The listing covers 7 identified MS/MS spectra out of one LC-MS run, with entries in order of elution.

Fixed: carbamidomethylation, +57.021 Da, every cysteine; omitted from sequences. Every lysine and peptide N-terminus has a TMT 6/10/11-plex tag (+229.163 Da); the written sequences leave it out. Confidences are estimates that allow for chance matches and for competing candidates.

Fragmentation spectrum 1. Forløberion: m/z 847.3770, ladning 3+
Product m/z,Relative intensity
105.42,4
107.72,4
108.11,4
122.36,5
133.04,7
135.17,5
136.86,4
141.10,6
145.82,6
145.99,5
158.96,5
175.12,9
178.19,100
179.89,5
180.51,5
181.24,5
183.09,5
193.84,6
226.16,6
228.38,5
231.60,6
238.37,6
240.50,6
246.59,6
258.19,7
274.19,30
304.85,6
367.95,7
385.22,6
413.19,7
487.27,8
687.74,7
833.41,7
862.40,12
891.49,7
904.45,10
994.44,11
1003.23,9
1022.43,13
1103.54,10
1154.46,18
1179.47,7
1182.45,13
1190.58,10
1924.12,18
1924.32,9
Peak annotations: y1 at 175.12, y2 at 274.19, y8 at 833.41, y9 at 904.45, y11 at 1103.54, y12 at 1190.58, b2 at 487.27, b6 at 862.40, b7 at 1022.43, b8 at 1182.45, a8 at 1154.46, imm C(cam) at 133.04
Candidate: EQCTGGCCPASAQAGTGQTDVR (confidence 90%)
Share of listed intensity explained: 32%

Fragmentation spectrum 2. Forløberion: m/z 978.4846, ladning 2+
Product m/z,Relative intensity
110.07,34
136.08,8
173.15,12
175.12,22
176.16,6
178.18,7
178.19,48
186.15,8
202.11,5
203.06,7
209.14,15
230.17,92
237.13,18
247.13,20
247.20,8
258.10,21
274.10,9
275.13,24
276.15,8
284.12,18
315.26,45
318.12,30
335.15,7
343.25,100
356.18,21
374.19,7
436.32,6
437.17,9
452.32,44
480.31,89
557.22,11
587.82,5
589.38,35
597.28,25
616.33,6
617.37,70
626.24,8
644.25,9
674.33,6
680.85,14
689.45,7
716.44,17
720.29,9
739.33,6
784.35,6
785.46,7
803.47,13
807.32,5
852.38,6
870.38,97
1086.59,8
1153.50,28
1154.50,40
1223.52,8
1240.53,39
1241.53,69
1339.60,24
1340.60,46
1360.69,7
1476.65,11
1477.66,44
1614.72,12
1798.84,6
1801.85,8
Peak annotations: y1 at 175.12, y2 at 335.15, y4 at 597.28, y7 at 870.38, y10 at 1153.50, y11 at 1240.53, y12 at 1339.60, y13 at 1476.65, b1 at 343.25, b2 at 480.31, b3 at 617.37, b4 at 716.44, b5 at 803.47, b8 at 1086.59, y2-NH3 at 318.12, y7-H2O at 852.38, b5-H2O at 785.46, a1 at 315.26, a2 at 452.32, a3 at 589.38, int(HV-CO) at 209.14, int(HV) at 237.13, int(HH-CO) at 247.13, int(ADS) at 274.10, int(HH) at 275.13, int(PAD) at 284.12, int(HHV) at 374.19, int(SGEY) at 437.17, int(PADSGE) at 557.22, imm H at 110.07, imm Y at 136.08, tag ion at 230.17, y10 isotope at 1154.50
Candidate: LHHVSPADSGEYVCR (confidence 99%)
Share of listed intensity explained: 70%

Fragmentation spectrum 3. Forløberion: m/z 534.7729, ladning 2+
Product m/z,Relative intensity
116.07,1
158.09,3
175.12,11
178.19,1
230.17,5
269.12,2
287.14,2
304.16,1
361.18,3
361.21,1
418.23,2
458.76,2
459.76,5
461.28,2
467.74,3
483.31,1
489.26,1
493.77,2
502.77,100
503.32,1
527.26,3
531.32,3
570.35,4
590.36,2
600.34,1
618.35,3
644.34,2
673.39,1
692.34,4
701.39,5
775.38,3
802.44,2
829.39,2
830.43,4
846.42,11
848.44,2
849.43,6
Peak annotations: y1 at 175.12, y2 at 304.16, b1 at 361.21, b2 at 418.23, b3 at 531.32, b4 at 618.35, y1-NH3 at 158.09, y2-NH3 at 287.14, y6-CH4SO at 644.34, b4-H2O at 600.34, b5-CH4SO at 701.39, b6-CH4SO at 830.43, a3 at 503.32, a4 at 590.36, precursor-CH4SO++ at 502.77, tag ion at 230.17
Candidate: MGLSM[Oxidation]ER (confidence 90%)
Share of listed intensity explained: 71%

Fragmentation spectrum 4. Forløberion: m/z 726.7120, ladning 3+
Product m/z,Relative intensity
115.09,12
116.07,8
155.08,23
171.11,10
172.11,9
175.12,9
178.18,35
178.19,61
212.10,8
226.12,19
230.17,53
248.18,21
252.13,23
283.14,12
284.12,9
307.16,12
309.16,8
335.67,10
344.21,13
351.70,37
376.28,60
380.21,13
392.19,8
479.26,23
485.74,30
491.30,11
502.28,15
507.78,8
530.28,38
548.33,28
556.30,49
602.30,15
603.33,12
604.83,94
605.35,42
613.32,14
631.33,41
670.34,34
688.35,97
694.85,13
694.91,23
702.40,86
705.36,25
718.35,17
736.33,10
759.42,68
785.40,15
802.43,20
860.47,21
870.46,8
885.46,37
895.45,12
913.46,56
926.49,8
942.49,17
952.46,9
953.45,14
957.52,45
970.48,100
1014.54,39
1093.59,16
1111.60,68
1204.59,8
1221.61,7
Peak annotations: y1 at 376.28, y2 at 491.30, y3 at 548.33, y4 at 605.35, y5 at 702.40, y5++ at 351.70, y6 at 759.42, y6++ at 380.21, y7 at 860.47, y8 at 957.52, y8++ at 479.26, y9 at 1014.54, y9++ at 507.78, y10 at 1111.60, y10++ at 556.30, y11++ at 604.83, b1 at 344.21, b3 at 530.28, b4 at 631.33, b5 at 688.35, b6 at 785.40, b7 at 913.46, b8 at 970.48, b11 at 1221.61, y10-H2O at 1093.59, b4-H2O at 613.32, b5-H2O at 670.34, b7-H2O at 895.45, b8-H2O at 952.46, b8-NH3 at 953.45, b11-NH3 at 1204.59, a3 at 502.28, a4 at 603.33, a7 at 885.46, a8 at 942.49, int(GP) at 155.08, int(GPG) at 212.10, int(PQ) at 226.12, int(GPP) at 252.13, int(GPQ) at 283.14, int(GPPG) at 309.16, tag ion at 230.17
Candidate: NGETGPQGPPGPTGPGGDK (confidence 99%)
Share of listed intensity explained: 79%

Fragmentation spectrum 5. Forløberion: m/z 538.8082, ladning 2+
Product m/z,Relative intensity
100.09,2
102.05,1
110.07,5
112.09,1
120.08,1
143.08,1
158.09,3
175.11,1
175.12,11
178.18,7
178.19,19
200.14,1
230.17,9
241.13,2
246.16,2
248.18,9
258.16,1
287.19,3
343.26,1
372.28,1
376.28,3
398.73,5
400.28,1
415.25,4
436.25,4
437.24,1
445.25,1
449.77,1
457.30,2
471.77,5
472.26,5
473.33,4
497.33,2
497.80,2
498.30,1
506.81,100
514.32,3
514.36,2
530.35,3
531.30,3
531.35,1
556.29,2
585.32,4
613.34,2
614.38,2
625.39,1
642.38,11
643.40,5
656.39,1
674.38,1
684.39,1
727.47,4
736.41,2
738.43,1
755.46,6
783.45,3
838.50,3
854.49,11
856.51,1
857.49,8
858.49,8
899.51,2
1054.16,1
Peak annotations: y1 at 175.12, b1 at 287.19, b2 at 400.28, b3 at 457.30, b4 at 514.32, b5 at 642.38, b6 at 755.46, y1-NH3 at 158.09, y2-CH4SO at 258.16, y6-CH4SO at 613.34, b6-NH3 at 738.43, b7-CH4SO at 838.50, a2 at 372.28, a5 at 614.38, a6 at 727.47, precursor-CH4SO++ at 506.81, imm R-NH3 at 112.09, tag ion at 230.17
Candidate: GLGGQLM[Oxidation]R (confidence 90%)
Share of listed intensity explained: 52%

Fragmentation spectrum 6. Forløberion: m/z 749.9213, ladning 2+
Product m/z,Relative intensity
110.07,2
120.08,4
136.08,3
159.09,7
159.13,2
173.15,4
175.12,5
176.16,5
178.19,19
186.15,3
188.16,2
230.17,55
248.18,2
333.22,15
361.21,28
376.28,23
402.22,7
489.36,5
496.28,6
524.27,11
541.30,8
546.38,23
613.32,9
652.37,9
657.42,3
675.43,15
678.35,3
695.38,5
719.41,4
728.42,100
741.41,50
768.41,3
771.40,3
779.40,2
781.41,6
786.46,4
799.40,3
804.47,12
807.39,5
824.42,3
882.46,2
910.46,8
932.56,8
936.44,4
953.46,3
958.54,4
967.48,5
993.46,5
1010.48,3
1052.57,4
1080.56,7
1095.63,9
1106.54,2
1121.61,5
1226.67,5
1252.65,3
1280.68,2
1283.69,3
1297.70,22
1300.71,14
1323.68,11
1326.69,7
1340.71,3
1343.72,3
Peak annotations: y1 at 376.28, y2 at 489.36, y3 at 546.38, y4 at 675.43, b5 at 824.42, b6 at 953.46, b7 at 1010.48, y4-H2O at 657.42, precursor-NH3++ at 741.41, imm Y at 136.08, tag ion at 230.17
Candidate: CYLASEGLK (confidence 95%)
Share of listed intensity explained: 30%

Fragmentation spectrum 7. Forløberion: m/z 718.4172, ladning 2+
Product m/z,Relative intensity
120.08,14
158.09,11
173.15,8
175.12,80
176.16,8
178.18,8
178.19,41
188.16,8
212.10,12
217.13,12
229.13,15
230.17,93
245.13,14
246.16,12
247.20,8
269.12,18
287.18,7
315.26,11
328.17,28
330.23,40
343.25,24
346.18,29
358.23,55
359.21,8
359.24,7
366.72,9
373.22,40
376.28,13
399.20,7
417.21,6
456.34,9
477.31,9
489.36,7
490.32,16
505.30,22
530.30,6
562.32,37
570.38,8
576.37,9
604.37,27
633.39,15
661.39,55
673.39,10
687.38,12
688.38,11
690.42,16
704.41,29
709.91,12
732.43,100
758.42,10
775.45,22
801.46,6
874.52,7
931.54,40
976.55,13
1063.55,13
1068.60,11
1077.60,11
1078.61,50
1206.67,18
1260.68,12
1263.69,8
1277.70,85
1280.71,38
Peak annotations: y1 at 175.12, y2 at 246.16, y3 at 359.24, y6 at 704.41, y7 at 775.45, y8 at 874.52, y9 at 931.54, y10 at 1078.61, b1 at 358.23, b2 at 505.30, b3 at 562.32, b4 at 661.39, b5 at 732.43, b7 at 976.55, b8 at 1077.60, y1-NH3 at 158.09, y2-NH3 at 229.13, y6-NH3 at 687.38, y7-NH3 at 758.42, a1 at 330.23, a2 at 477.31, a4 at 633.39, precursor-NH3++ at 709.91, int(PF-CO) at 217.13, int(PF) at 245.13, int(PFT-H2O) at 328.17, int(PFT) at 346.18, int(APFT) at 417.21, int(PFTIA) at 530.30, imm F at 120.08, tag ion at 230.17
Candidate: QFGVAPFTIAR (confidence 99%)
Share of listed intensity explained: 62%

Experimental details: The sample is from Homo sapiens. The study examines how exposure to conventional glucose-based peritoneal dialysis fluid changes the proteome of peritoneal vascular endothelium. Omental arterioles were micro-dissected from biopsies of children on peritoneal dialysis and of age-matched controls with normal renal function, then compared by TMT multiplexed proteomics; a parallel in vitro endothelial cell model tested dialysis fluid with and without alanyl-glutamine. The digest was prepared with trypsin. Spectra were recorded on Q Exactive using HCD fragmentation.